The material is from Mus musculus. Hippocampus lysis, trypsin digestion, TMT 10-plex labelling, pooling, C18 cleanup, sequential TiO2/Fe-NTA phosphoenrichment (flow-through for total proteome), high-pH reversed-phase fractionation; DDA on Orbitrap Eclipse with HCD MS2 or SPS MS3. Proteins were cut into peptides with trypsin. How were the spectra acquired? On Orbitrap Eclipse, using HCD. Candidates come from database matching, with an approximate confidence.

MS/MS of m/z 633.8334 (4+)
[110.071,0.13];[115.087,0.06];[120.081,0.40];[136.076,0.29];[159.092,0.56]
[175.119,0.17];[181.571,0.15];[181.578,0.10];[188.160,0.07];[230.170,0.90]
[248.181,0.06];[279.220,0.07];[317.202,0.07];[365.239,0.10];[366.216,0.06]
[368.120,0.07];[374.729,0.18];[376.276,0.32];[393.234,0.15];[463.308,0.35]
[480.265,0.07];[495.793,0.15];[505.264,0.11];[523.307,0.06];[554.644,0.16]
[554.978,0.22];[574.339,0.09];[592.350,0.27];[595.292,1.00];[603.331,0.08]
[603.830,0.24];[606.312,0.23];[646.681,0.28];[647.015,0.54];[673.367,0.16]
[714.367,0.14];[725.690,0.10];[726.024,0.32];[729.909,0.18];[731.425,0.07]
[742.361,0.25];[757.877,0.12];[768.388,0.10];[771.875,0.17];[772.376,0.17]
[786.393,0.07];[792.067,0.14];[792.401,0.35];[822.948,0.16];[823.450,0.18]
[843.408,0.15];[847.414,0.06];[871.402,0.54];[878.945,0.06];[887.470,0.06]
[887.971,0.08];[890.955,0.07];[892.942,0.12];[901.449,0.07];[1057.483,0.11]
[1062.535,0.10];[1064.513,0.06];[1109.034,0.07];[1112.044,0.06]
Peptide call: [TMT6plex]-YSDFEWLRSELERESK[TMT6plex], 0.99
Formula: C108[13C]8H176N26[15N]2O35
Precursor error: -0.7 ppm
Intensity explained: 74%
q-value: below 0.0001
Source protein: Sorting nexin-3 (Snx3, O70492)
Protein positions: 71-86
Fragment matches: 120.081 is immonium F | 136.076 is immonium Y | 159.092 is immonium W | 230.170 is cleaved tag | 365.239 is a1 | 366.216 is y4-NH3++ | 374.729 is y4++ | 376.276 is y1 | 393.234 is b1 | 463.308 is y2 | 480.265 is b2 | 495.793 is y6++ | 554.644 is y11+++ | 554.978 is y11+++ isotope | 574.339 is y3-H2O | 592.350 is y3 | 595.292 is b3 | 603.830 is y8++ | 646.681 is y13+++ | 647.015 is y13+++ isotope | 673.367 is y9-NH3++ | 714.367 is a4 | 729.909 is y10-NH3++ | 731.425 is y4-NH3 | 742.361 is b4 | 771.875 is b10++ | 772.376 is b10++ isotope | 822.948 is y11-NH3++ | 823.450 is y11-NH3++ isotope | 843.408 is a5 | 871.402 is b5 | 887.470 is y12-NH3++ | 887.971 is y12-NH3++ isotope | 892.942 is b12++ | 1057.483 is b6